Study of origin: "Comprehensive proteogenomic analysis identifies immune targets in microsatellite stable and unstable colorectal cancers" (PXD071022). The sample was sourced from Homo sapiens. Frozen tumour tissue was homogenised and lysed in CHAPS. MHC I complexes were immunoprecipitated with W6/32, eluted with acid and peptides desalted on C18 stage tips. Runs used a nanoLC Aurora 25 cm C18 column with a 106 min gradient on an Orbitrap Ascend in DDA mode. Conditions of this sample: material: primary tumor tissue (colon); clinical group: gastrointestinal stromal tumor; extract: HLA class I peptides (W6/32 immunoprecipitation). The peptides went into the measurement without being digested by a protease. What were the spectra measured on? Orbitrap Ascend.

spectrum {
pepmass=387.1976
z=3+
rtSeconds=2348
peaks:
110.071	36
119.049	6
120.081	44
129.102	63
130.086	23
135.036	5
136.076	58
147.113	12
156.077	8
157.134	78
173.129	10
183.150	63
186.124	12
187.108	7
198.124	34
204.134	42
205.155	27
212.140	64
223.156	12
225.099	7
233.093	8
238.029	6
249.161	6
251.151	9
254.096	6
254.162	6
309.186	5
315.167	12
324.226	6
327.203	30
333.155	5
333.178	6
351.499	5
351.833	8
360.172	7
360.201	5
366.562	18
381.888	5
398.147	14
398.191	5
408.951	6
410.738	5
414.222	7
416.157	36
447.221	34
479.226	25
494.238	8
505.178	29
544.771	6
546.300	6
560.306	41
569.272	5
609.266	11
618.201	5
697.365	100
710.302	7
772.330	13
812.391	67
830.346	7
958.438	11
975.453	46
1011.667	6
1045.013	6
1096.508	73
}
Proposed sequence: AIYDHINEGK
Confidence: 0.99
PTMs: none
Elemental formula: C51H78N14O17
Calculated mass: 1158.5669 Da
Precursor error: +3.5 ppm
Bonds covered: 9 of 9
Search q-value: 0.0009
Source protein: Cytochrome b-c1 complex subunit 9 (UQCR10, Q9UDW1)
Protein positions: 42-51
Order taken from the database: none
Annotated peaks: 110.071 = imm H; 129.102 = y1-H2O; 130.086 = y1-NH3; 136.076 = imm Y; 147.113 = y1; 157.134 = a2; 186.124 = y2-H2O; 187.108 = y2-NH3; 204.134 = y2; 223.156 = int(HI-CO); 251.151 = int(HI); 315.167 = y3-H2O; 333.178 = y3; 416.157 = int(YDH); 447.221 = y4; 479.226 = y8-H2O(2+); 494.238 = int(HINE); 544.771 = y9(2+); 560.306 = y5; 697.365 = y6; 812.391 = y7; 958.438 = y8-NH3; 975.453 = y8